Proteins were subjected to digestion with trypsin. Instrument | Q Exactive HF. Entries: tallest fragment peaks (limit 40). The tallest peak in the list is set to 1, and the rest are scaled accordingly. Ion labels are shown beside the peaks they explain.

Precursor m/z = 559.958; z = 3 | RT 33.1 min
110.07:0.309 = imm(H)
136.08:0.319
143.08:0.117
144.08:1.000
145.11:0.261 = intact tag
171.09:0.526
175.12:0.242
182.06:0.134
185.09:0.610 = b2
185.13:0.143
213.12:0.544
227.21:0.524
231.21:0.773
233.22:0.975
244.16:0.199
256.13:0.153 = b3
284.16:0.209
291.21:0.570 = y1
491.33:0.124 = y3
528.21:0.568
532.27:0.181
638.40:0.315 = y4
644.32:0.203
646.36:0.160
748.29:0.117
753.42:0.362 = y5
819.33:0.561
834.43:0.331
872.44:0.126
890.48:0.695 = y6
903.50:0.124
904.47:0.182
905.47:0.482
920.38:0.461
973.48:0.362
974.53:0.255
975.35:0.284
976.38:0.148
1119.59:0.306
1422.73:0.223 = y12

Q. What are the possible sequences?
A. {"(ac)-AAASSATSVHDFTVK(itraq4)": 0.99}

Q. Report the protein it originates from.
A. Glutathione peroxidase (TRITD_2Av1G241870, A0A9R1RBI8, Triticum turgidum), residues 2 to 16 (shared; other genes: 3).

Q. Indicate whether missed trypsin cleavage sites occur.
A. Missed sites: 0.